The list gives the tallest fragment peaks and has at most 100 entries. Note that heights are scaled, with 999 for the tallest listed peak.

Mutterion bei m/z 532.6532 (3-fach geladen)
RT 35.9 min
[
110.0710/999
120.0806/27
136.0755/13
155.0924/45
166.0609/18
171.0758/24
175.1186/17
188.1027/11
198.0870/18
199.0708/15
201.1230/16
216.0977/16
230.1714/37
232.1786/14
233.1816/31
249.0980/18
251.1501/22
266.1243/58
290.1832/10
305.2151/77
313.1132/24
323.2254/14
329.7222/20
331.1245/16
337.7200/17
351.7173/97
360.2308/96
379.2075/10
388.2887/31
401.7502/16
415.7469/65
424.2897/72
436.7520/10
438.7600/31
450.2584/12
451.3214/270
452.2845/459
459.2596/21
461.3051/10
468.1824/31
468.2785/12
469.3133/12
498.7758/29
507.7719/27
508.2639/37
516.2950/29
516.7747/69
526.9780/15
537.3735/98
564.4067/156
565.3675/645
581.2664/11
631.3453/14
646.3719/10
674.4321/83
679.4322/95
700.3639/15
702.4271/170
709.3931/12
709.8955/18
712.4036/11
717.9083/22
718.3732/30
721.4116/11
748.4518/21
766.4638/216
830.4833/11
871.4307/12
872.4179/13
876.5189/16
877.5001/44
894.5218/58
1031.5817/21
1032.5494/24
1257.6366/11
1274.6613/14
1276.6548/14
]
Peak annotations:
y1+	451.3214
y2+	564.4067
y3+	679.4322
y4+	766.4638
y5+	894.5218
y6+	1031.5817
y6++	516.2950
b1+	452.2845
b2+	565.3675
b3+	702.4271
b3++	351.7173
b4+	830.4833
b4++	415.7469
b5++	459.2596
b6+	1032.5494
b6++	516.7747
y4-H2O+	748.4518
y5-H2O+	876.5189
y5-NH3+	877.5001
y5-H2O++	438.7600
b5-H2O++	450.2584
b6-H2O++	507.7719
b6-NH3++	508.2639
a1+	424.2897
a2+	537.3735
a3+	674.4321
precursor-NH3+++	526.9780
internal QS-CO	188.1027
internal QS-H2O	198.0870
internal QS	216.0977
internal IH	251.1501
internal HQ	266.1243
internal QSD-H2O	313.1132
internal QSD	331.1245
internal IHQ	379.2075
internal HQSD	468.1824
imm(H)	110.0710
imm(F)	120.0806
intact tag	305.2151
Best candidate: [TMTpro]-FIHQSDLK[TMTpro]
Posterior probability: 0.99
Competing matches: n/a
Explained intensity: 85%
Cleavages seen: 7 of 7
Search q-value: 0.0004
Source protein: Multidrug resistance-associated protein 1 (ABCC1, P33527)
Location: 1174-1181
Organism: Homo sapiens
Order not fixed by the main ion series: none

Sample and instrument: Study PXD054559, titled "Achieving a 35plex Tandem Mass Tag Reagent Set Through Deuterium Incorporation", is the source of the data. Taxon: Homo sapiens. Conditions of this sample: material: cells. Proteins were proteolysed with trypsin. These are HCD spectra.